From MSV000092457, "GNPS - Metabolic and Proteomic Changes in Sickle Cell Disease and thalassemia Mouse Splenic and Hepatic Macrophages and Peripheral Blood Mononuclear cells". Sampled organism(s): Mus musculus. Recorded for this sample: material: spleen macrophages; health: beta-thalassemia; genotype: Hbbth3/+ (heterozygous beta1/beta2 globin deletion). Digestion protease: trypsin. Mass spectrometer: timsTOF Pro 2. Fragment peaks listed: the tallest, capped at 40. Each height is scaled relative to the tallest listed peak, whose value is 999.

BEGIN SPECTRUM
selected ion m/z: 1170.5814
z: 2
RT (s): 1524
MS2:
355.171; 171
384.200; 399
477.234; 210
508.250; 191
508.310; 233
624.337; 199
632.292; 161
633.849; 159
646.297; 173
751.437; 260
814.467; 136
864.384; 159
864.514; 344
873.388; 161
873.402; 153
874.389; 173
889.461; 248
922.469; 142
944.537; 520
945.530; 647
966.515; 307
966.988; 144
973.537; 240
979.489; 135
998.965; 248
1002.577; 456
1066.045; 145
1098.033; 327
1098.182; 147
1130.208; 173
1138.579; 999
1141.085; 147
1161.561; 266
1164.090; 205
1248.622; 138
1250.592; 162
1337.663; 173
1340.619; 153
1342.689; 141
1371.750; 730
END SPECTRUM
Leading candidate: FHVM(ox)DVQGSTEASAIKDYVVK
Chance of being right: 0.90
Calculated mass: 2339.1467 Da | Precursor mass error: +0.6 ppm | Bonds covered: 5 of 20 | Protein: Protein disulfide-isomerase A4 (Pdia4, P08003) | Precursor neutral mass: 2339.148 Da | Order taken from the database: F1-V3, M4-Q7, G8-A14, K16-D17, Y18-K21
Marked peaks: prec-CH4SO++ = 1138.579 | b3+ = 384.200 | y7+ = 864.514 | prec-H2O++ = 1161.561 | y6+ = 751.437 | y4+ = 508.310 | b7+ isotope = 874.389 | b7+ = 873.388